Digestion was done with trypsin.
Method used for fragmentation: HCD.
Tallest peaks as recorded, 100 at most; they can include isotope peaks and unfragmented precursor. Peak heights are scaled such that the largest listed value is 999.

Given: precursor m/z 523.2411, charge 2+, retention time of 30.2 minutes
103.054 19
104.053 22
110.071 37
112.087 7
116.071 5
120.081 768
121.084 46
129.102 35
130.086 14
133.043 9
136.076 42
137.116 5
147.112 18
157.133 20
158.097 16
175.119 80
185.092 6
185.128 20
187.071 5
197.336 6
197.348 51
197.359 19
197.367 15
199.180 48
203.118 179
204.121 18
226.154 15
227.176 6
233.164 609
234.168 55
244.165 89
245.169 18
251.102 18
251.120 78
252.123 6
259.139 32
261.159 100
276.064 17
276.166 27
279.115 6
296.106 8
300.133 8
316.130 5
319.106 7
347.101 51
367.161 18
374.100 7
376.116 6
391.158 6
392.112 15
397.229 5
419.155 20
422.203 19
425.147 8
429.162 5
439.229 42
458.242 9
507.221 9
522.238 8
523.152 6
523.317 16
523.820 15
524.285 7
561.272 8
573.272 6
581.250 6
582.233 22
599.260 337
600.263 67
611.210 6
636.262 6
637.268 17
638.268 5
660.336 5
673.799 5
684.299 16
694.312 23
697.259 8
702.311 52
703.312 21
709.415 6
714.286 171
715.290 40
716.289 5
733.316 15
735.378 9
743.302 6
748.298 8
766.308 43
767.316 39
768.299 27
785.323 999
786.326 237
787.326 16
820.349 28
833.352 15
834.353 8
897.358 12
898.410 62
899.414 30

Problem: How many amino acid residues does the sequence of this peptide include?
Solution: The peptide is 8 residues long.

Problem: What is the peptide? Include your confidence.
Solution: FIADC(cam)YTR (0.99)

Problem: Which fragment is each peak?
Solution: 112.087 -> imm(R-NH3), 120.081 -> imm(F), 121.084 -> imm(F) isotope, 133.043 -> imm(C(cam)), 136.076 -> imm(Y), 157.133 -> int IA-CO, 175.119 -> y1+, 185.128 -> int IA, 187.071 -> int AD, 233.164 -> a2+, 234.168 -> a2+ isotope, 259.139 -> y2-NH3+, 261.159 -> b2+, 276.064 -> int DC(cam), 276.166 -> y2+, 300.133 -> y4++, 347.101 -> int ADC(cam), 422.203 -> y3-NH3+, 425.147 -> int C(cam)YT, 439.229 -> y3+, 581.250 -> y4-H2O+, 582.233 -> y4-NH3+, 599.260 -> y4+, 600.263 -> y4+ isotope, 697.259 -> y5-NH3+, 714.286 -> y5+, 715.290 -> y5+ isotope, 716.289 -> y5+ 2nd isotope, 768.299 -> y6-NH3+, 785.323 -> y6+, 786.326 -> y6+ isotope, 787.326 -> y6+ 2nd isotope, 898.410 -> y7+, 899.414 -> y7+ isotope

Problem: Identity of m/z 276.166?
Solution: m/z: 276.166 | Ion: y2+ | Description: the last 2 residues (TR), charge 1+